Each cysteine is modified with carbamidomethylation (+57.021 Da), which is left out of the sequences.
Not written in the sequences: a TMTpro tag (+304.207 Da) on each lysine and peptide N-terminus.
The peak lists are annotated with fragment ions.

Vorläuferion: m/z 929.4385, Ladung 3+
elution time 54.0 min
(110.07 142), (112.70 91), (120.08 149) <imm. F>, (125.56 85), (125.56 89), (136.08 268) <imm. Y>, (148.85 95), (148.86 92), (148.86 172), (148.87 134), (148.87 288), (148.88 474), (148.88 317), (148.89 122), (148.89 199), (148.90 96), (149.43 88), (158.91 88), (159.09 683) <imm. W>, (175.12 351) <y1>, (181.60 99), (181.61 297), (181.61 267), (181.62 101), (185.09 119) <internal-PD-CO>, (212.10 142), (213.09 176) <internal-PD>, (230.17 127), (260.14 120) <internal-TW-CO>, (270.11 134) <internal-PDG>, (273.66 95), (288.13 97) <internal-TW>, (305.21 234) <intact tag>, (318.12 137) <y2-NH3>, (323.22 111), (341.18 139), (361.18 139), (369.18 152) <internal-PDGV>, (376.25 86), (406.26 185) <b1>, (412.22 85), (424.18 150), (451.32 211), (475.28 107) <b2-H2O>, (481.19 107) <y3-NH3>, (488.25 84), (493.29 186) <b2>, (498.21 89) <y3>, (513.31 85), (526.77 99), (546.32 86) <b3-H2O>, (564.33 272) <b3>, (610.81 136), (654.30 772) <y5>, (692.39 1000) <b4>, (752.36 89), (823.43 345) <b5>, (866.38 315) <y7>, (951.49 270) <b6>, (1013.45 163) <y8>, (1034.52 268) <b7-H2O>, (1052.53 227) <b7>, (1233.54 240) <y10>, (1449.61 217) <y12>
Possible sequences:
* TSAQMQTWVSEGYFPDGVYCR, probability 0.99
Mods: only the fixed ones
Elemental formula: C117[13C]7H181N29[15N]2O38S2
Protein match: CD2 antigen cytoplasmic tail-binding protein 2 (CD2BP2, O95400)
Position in protein: 300-320
Peptide ends: one end was not made by the enzyme
Order not shown by the fragments: W8-V9, S10-E11, G12-Y13, P15-D16, G17-V18, Y19-C20

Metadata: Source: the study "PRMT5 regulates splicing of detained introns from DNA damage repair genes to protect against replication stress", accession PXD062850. In terms of species, the sample is from Homo sapiens. Recorded for this sample: material: Merkel cell carcinoma cells. Protease used: trypsin. Setup: Orbitrap Eclipse, HCD.